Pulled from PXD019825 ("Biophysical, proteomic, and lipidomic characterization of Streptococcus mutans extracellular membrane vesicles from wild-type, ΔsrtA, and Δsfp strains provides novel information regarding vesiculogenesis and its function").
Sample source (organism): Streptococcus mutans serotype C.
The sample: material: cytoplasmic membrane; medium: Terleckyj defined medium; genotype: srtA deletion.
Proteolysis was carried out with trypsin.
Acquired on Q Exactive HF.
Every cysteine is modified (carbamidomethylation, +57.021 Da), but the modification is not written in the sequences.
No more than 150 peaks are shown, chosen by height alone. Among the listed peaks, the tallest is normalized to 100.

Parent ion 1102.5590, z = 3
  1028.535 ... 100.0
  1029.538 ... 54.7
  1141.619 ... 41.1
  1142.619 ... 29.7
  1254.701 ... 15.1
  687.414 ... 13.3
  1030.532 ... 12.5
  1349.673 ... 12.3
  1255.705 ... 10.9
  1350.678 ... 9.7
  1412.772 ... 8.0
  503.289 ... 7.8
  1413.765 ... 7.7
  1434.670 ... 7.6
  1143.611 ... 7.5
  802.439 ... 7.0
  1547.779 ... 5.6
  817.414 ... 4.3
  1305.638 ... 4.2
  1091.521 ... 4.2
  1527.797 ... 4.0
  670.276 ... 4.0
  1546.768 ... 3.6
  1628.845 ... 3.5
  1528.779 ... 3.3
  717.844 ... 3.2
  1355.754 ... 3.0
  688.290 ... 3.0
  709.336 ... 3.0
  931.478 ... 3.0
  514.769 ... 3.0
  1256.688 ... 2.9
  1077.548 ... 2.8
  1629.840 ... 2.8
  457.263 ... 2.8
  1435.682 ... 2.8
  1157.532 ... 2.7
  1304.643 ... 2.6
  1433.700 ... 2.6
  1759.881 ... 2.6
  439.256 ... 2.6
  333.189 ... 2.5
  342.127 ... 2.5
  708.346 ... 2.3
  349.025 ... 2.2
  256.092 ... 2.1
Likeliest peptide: VGSNDNFDKLTIEIMTN[+0.9840]GTIIPEDALGLSAR
Probability correct: 0.98
Theoretical neutral mass: 3304.6497 Da | Intensity explained: 82% | Bond coverage: 15 of 30 | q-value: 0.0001 | Source protein: DNA-directed RNA polymerase subunit alpha (rpoA, Q8DS36) | Protein positions: 183-213 | Species: Streptococcus mutans | Stretches of unproven order: V1-I12, A25-L26, G27-L28, S29-R31
Fragment ions: 333.189 y3 | 342.127 internal-PED | 457.263 internal-LTIE | 503.289 y5 | 514.769 y10++ | 687.414 y7 | 708.346 b13-H2O++ | 802.439 y8 | 931.478 y9 | 1028.535 y10 | 1029.538 y10 isotope | 1030.532 y10 2nd isotope | 1141.619 y11 | 1142.619 y11 isotope | 1254.701 y12 | 1255.705 y12 isotope | 1304.643 b12 | 1305.638 b12 isotope | 1355.754 y13 | 1412.772 y14 | 1413.765 y14 isotope | 1433.700 b13 | 1527.797 y15 | 1546.768 b14 | 1547.779 b14 isotope | 1628.845 y16 | 1629.840 y16 isotope | 1759.881 y17